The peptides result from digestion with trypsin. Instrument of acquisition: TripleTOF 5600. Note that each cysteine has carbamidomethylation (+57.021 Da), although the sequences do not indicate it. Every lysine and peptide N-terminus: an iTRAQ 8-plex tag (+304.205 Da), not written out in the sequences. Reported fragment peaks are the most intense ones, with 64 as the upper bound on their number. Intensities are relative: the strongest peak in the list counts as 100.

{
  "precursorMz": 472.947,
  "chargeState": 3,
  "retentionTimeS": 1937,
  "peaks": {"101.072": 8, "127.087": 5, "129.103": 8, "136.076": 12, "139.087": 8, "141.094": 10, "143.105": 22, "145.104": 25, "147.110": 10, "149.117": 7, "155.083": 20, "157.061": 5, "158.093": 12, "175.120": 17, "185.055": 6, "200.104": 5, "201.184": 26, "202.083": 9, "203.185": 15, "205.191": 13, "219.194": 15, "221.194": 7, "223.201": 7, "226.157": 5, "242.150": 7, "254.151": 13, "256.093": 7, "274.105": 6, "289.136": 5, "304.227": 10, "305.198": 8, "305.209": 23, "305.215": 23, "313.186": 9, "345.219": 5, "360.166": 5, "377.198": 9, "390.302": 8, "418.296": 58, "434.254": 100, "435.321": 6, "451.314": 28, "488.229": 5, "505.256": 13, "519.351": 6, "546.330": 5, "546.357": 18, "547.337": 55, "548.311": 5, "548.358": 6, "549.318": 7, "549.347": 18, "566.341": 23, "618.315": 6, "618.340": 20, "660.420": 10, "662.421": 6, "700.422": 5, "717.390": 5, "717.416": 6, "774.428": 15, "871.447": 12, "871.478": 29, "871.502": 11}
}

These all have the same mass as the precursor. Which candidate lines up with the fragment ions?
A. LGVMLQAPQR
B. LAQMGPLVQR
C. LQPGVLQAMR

Choose C, LQPGVLQAMR. Matched b and y fragment ions: 2 for A, 2 for B and 10 for C.

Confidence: high, 99%
Fragment assignments: y1 = 175.12 | y3 = 377.20 | y4 = 505.26 | y5 = 618.34 | y6 = 717.42 | y7 = 774.43 | y8 = 871.48 | b1 = 418.30 | b2 = 546.36 | b4 = 700.42 | y1-NH3 = 158.09 | y2-NH3 = 289.14 | y3-NH3 = 360.17 | y4-NH3 = 488.23 | a1 = 390.30 | internal-PGV = 254.15 | internal-LQA = 313.19 | imm. Q = 101.07 | cleaved tag = 305.22